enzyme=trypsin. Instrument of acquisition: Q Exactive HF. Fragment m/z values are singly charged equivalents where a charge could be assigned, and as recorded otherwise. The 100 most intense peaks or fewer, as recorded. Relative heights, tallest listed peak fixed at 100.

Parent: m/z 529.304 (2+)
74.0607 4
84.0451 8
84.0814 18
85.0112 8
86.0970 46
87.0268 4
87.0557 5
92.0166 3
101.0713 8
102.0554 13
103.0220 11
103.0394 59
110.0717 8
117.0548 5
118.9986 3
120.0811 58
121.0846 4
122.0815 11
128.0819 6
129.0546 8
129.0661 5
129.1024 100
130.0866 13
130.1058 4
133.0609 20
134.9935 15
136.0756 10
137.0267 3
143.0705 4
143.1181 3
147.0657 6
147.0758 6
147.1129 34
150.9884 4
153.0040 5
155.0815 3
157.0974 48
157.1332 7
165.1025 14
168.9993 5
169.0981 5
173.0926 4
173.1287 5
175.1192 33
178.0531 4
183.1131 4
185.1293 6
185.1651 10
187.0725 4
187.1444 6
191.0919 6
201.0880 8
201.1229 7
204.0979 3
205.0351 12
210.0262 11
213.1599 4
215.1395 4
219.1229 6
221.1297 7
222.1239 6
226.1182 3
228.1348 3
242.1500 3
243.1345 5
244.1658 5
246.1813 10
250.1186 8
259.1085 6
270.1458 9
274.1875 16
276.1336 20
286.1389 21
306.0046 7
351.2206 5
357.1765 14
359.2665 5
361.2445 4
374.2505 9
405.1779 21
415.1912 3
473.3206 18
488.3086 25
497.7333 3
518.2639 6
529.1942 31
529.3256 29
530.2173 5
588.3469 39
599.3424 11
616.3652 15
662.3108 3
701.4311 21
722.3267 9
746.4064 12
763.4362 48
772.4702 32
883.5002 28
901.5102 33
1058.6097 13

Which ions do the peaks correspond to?
84.0451 E-H2O immonium; 84.0814 K-NH3 immonium; 86.0970 L/I immonium; 102.0554 E immonium; 129.1024 a2; 130.1058 a2 13C; 157.0974 b2; 175.1192 y1; 286.1389 b3; 351.2206 y6++; 357.1765 b4; 374.2505 y3; 473.3206 y4; 588.3469 y5; 701.4311 y6; 772.4702 y7; 901.5102 y8

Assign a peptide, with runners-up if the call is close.
GVEAIDVAKR (99%)

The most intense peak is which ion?
Peak m/z 129.1024 -> a2: the first 2 residues (GV), charge 1+, minus CO.

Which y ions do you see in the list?
y1, y3, y4, y5, y6, y7 and y8.

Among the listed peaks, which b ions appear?
b2, b3 and b4.